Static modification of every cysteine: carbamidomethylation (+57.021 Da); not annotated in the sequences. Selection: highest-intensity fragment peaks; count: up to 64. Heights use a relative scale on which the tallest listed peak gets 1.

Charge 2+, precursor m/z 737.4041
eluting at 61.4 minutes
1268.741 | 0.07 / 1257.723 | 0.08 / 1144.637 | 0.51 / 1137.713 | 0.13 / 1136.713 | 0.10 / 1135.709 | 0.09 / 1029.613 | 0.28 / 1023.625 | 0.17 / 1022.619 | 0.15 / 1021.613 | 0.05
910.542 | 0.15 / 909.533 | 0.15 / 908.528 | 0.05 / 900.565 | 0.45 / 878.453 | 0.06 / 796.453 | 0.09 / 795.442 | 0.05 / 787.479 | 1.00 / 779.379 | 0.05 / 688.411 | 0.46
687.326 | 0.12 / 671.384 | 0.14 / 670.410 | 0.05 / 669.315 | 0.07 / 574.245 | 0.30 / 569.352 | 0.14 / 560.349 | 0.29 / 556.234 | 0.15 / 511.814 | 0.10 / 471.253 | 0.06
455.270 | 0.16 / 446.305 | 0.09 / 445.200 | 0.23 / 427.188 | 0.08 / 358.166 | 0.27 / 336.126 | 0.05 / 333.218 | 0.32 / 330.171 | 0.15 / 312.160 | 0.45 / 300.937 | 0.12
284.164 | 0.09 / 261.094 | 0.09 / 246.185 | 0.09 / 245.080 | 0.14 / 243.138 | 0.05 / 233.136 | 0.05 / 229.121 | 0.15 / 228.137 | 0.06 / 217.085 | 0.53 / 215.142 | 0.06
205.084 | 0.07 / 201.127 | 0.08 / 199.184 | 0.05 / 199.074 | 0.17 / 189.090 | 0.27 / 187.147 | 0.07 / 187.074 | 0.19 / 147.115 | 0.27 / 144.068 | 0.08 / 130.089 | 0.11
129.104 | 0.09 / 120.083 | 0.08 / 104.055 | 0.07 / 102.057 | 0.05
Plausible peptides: {"DTLN[+0.9840]EIVQNLSVK": 0.99}
Mods: deamidation on N4
Molecular formula: C63H108N16O24
Theoretical neutral mass: 1472.7722 Da
Share of listed intensity explained: 75%
Backbone bonds with an ion: 11 of 12
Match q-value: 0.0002
Source protein: Chaperone protein DnaK (dnaK, A0A1D2KP24)
Position in protein: 559-571
Organism: Brochothrix thermosphacta
Fragment annotation: [(102.057, "E immonium"), (129.104, "y(1)-H2O"), (130.089, "y(1)-NH3"), (147.115, "y(1)"), (187.147, "int. TL-CO"), (189.090, "a(2)"), (199.074, "b(2)-H2O"), (201.127, "int. LS"), (215.142, "int. TL"), (217.085, "b(2)"), (228.137, "int. VQ"), (229.121, "int. LN[+0.9840]"), (243.138, "int. EI"), (245.080, "int. N[+0.9840]E"), (246.185, "y(2)"), (312.160, "b(3)-H2O"), (330.171, "b(3)"), (333.218, "y(3)"), (358.166, "int. LN[+0.9840]E"), (427.188, "b(4)-H2O"), (445.200, "b(4)"), (446.305, "y(4)"), (455.270, "int. IVQN"), (471.253, "int. LN[+0.9840]EI"), (556.234, "b(5)-H2O"), (560.349, "y(5)"), (574.245, "b(5)"), (669.315, "b(6)-H2O"), (671.384, "y(6)-NH3"), (687.326, "b(6)"), (688.411, "y(6)"), (787.479, "y(7)"), (900.565, "y(8)"), (1029.613, "y(9)"), (1144.637, "y(10)"), (1257.723, "y(11)")]

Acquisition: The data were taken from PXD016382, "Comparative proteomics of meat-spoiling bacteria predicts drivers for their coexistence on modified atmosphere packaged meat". Sample details: material: bacterial cells; medium: meat simulation medium; time: exponential growth phase. Proteins were subjected to digestion with trypsin. Data were collected with HCD fragmentation on Q Exactive HF-X.